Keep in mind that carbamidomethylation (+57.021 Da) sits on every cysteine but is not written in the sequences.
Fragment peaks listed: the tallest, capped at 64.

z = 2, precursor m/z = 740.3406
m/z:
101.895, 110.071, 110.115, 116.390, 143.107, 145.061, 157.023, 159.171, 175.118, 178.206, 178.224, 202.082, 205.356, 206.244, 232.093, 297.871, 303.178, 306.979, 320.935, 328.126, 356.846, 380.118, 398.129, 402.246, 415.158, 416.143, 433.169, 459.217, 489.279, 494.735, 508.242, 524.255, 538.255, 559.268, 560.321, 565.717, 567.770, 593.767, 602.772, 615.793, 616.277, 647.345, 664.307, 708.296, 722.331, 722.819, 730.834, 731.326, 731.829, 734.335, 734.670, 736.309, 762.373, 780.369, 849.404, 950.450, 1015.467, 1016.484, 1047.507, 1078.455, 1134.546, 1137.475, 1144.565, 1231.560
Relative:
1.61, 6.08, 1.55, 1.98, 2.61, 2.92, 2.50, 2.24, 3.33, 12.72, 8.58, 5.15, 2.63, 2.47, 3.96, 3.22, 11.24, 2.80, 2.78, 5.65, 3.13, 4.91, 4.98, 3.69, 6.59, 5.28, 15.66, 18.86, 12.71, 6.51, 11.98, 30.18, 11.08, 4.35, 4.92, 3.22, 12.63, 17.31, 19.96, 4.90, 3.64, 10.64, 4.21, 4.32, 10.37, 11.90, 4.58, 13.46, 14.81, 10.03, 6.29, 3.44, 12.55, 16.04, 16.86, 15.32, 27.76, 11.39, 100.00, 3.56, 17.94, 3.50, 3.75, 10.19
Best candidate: SGSNSPTSDSASVQR
How sure: secure
Other contenders: none
Modifications: none
Elemental formula: C56H94N20O27
Error: +4.7 ppm
Share of listed intensity explained: 56%
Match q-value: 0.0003
Residues whose order the peaks leave open: S1-G2
Peak labels: 175.118: y1+ +R, 303.178: y2+ +Q, 402.246: y3+ +V, 489.279: y4+ +S, 560.321: y5+ +A, 647.345: y6+ +S, 762.373: y7+ +D, 849.404: y8+ +S, 950.450: y9+ +T, 1047.507: y10+ +P, 524.255: y10++, 1134.546: y11+ +S, 567.770: y11++, 145.061: b2+ +SG, 232.093: b3+ +S, 433.169: b5+ +NS, 559.268: y11-NH3++, 1231.560: y12-NH3+, 615.793: y12-H2O++, 616.277: y12-NH3++, 328.126: b4-H2O+, 415.158: b5-H2O+, 416.143: b5-NH3+, 731.326: prec-H2O++, 731.829: prec-NH3++, 202.082: internal SN

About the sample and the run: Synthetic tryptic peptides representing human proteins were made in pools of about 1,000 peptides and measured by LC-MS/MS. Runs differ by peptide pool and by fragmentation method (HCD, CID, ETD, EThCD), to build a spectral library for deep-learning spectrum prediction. These are HCD spectra acquired on Orbitrap Fusion ETD. The peptides are synthetic standards.